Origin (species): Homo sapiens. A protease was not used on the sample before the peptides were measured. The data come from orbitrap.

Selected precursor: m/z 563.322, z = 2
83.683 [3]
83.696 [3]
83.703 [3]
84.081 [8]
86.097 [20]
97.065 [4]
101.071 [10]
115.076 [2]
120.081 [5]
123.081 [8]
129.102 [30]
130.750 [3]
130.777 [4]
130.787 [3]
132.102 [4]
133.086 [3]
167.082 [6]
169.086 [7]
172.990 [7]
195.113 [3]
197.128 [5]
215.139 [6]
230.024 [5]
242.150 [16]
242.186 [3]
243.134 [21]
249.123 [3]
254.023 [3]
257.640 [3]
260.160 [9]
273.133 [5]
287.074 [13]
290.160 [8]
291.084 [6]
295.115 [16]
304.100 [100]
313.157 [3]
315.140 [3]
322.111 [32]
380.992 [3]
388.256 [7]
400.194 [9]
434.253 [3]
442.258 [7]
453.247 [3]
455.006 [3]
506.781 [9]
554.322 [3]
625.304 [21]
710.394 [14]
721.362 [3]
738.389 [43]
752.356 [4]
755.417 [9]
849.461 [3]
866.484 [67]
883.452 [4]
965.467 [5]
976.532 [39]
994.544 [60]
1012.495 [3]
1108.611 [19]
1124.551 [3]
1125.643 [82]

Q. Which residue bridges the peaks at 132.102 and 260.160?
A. Taking the difference yields 128.058, in agreement with glutamine (Q), residue mass 128.059.

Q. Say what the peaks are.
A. 132.102 (y1) | 260.160 (y2) | 388.256 (y3) | 400.194 (b3) | 625.304 (b5) | 313.157 (b5 2+) | 738.389 (b6) | 866.484 (b7) | 994.544 (b8) | 242.150 (y2-H2O) | 243.134 (y2-NH3) | 721.362 (b6-NH3) | 849.461 (b7-NH3) | 976.532 (b8-H2O) | 710.394 (a6) | 554.322 (precursor-H2O 2+) | 1125.643 (precursor) | 453.247 (int NPQL) | 84.081 (imm(K-NH3)) | 86.097 (imm(L/I)) | 101.071 (imm(Q))

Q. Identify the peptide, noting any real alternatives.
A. RENPQLKQI
How sure: 99%

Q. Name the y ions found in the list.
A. y1, y2 and y3.

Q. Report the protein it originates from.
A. Protein OS-9 (OS9, Q13438), residues 564 to 572.